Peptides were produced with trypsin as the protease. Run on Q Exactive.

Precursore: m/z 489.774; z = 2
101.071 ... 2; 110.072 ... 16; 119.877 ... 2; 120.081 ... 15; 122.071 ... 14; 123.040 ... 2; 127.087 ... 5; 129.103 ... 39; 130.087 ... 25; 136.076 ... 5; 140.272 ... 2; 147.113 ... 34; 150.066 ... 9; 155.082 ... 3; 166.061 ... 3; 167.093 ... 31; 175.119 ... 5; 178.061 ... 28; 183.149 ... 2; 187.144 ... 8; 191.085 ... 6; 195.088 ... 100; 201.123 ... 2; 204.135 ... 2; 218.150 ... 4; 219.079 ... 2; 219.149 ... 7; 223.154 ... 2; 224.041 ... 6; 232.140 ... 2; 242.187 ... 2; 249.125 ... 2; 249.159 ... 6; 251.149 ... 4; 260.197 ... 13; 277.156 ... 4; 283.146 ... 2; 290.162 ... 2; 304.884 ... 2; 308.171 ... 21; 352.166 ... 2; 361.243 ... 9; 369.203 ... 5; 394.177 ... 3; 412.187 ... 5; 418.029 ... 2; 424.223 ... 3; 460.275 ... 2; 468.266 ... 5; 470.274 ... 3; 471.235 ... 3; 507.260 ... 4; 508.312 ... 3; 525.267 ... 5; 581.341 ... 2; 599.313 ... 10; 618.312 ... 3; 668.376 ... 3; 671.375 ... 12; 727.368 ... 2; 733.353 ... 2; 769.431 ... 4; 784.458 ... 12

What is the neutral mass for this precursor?
977.533 Da = 2 × (m/z − 1.00728).

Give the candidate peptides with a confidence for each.
GHIYFTLK
Certainty: high, 99%
Runners-up: none in contention

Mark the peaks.
110.072	immonium H
120.081	immonium F
129.103	y(1)-18
130.087	y(1)-17
136.076	immonium Y
147.113	y(1)
167.093	a(2)
195.088	b(2)
223.154	HI-28 internal
242.187	y(2)-18
249.125	FT internal
249.159	IY-28 internal
251.149	HI internal
260.197	y(2)
277.156	IY internal
290.162	b(3)-18
308.171	b(3)
361.243	y(3)
394.177	YFT-18 internal
412.187	YFT internal
424.223	IYF internal
471.235	b(4)
508.312	y(4)
525.267	IYFT internal
671.375	y(5)
784.458	y(6)